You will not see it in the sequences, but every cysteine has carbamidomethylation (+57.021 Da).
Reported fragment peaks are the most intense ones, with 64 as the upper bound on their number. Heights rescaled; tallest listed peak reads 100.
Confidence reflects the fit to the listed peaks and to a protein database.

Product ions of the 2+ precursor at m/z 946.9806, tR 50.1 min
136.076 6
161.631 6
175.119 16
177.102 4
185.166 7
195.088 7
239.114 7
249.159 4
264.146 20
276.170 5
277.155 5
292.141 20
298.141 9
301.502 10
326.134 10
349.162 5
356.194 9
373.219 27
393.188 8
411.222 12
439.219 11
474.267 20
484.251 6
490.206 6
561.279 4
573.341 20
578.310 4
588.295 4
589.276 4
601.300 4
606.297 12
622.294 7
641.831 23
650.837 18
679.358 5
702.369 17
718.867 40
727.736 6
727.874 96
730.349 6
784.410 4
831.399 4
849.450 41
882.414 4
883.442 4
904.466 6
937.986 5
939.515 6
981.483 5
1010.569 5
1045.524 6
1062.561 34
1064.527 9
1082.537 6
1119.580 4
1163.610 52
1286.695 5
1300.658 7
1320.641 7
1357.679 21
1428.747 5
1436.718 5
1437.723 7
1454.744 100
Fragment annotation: 175.119 = y1; 276.170 = y2; 373.219 = y3; 474.267 = y4; 573.341 = y5; 702.369 = y6; 849.450 = y7; 1062.561 = y9; 1163.610 = y10; 1300.658 = y11; 650.837 = y11++; 1357.679 = y12; 679.358 = y12++; 1454.744 = y13; 727.874 = y13++; 784.410 = y14++; 326.134 = b3; 439.219 = b4; 730.349 = b7; 831.399 = b8; 1320.641 = b12; 356.194 = y3-NH3; 1045.524 = y9-NH3; 641.831 = y11-H2O++; 1436.718 = y13-H2O; 1437.723 = y13-NH3; 718.867 = y13-H2O++; 298.141 = a3; 411.222 = a4; 937.986 = precursor-H2O++; 195.088 = int(GH); 239.114 = int(HT); 292.141 = int(PGH); 393.188 = int(PGHT); 606.297 = int(PGHTNV)
Likeliest peptide: (pyro)-QDVIPGHTNVFEVTPTR
Conf.: 99%
Alternatives: none in contention
PTMs: cyclisation to pyroglutamate on the N-terminus; Chemical formula: C84H129N23O27; Intensity explained: 80%; Bond coverage: 13 of 16; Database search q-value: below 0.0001; Organism: Streptomyces peucetius; Neutral mass: 1891.947 Da

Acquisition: Organism: Streptomyces peucetius subsp. caesius. Cleaved with trypsin. Instrument used: Q Exactive HF. Fragmentation used: HCD.